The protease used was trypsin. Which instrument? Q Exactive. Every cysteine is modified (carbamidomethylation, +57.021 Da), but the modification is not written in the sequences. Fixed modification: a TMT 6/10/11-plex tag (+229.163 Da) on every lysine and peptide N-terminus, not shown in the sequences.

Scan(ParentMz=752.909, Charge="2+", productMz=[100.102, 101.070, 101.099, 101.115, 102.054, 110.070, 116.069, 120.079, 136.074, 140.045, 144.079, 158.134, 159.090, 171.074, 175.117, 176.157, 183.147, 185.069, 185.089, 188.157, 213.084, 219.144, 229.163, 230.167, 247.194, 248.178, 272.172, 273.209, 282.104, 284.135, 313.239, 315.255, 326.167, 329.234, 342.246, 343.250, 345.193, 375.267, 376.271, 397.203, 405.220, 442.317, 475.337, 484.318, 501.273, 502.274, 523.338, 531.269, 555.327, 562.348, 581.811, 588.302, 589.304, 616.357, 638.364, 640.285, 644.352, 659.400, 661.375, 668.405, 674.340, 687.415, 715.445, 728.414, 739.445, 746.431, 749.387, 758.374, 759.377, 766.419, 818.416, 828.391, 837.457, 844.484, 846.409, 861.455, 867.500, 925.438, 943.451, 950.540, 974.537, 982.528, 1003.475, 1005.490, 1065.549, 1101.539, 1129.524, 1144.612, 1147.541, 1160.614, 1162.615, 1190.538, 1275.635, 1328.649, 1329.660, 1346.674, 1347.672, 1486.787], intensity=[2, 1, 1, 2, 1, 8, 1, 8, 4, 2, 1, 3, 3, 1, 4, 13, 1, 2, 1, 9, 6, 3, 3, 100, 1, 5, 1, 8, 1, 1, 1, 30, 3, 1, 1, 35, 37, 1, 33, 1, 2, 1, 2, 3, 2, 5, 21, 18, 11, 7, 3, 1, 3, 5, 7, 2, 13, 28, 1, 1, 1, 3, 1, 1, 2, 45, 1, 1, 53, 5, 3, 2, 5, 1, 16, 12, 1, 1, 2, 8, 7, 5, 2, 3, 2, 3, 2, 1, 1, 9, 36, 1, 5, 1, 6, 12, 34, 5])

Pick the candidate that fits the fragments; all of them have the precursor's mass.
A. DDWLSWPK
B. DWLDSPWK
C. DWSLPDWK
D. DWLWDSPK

Candidate B. Totals of matched b and y ions: 7 for A, 12 for B, 6 for C and 7 for D.

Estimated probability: 99%
Ions assigned:
230.167: cleaved tag
759.377: b4+
746.431: y4+
345.193: b1+
376.271: y1+
659.400: y3+
531.269: b2+
846.409: b5+
644.352: b3+
861.455: y5+
1160.614: y7+
562.348: y2+
974.537: y6+
616.357: a3+
818.416: a5+
159.090: imm W
828.391: b5-H2O+
943.451: b6+
728.414: y4-H2O+